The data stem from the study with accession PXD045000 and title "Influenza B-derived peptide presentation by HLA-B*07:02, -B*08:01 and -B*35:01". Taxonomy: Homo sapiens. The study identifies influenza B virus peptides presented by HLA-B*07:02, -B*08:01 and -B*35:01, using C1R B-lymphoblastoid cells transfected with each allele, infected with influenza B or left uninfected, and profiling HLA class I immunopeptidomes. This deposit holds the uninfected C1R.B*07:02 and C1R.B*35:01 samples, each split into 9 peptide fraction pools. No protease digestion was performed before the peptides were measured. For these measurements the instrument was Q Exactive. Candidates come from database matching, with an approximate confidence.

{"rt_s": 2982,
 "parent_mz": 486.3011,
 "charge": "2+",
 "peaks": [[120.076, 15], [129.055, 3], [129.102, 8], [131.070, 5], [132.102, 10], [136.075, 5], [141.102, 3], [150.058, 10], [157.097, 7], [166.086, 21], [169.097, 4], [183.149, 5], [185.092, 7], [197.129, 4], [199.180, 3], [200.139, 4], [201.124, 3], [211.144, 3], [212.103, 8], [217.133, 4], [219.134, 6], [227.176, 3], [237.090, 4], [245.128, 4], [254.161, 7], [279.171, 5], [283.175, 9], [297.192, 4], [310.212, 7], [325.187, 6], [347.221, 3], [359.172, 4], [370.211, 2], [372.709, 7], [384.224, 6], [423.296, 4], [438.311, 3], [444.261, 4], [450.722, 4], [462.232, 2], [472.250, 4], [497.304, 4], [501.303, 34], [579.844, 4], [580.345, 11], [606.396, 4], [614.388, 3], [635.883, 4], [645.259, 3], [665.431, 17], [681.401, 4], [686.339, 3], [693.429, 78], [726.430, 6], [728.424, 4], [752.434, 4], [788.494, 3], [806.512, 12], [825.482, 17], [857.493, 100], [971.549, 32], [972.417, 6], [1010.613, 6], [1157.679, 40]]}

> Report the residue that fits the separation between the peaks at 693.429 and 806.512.
Peak-to-peak difference 113.083; matches leucine or isoleucine (L/I), residue mass 113.084.

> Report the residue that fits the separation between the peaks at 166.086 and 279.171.
The residue mass of leucine or isoleucine (L/I) is 113.084, which matches the gap of 113.085.

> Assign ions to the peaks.
166.086  y1 +F
279.171  y2 +I
185.092  b2 +SP
384.224  b4 +AK
580.345  b6 +PV
693.429  b7 +L
347.221  b7(2+)
806.512  b8 +I
157.097  a2
665.431  a7
297.192  int(PAK)
310.212  int(PVL)
423.296  int(PVLI)
438.311  int(KPVL)
606.396  int(PAKPVL)

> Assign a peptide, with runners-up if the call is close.
SPAKPVLIF
Confidence: 0.98

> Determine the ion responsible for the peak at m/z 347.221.
m/z 347.221 is assigned as b7(2+), that is, the first 7 residues (SPAKPVL), charge 2+.

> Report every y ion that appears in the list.
y1 and y2.

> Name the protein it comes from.
Activating signal cointegrator 1 complex subunit 3 (ASCC3, Q8N3C0), residues 1553 to 1561.

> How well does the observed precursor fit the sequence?
The m/z calculates to 486.2999, so the error is +2.6 ppm.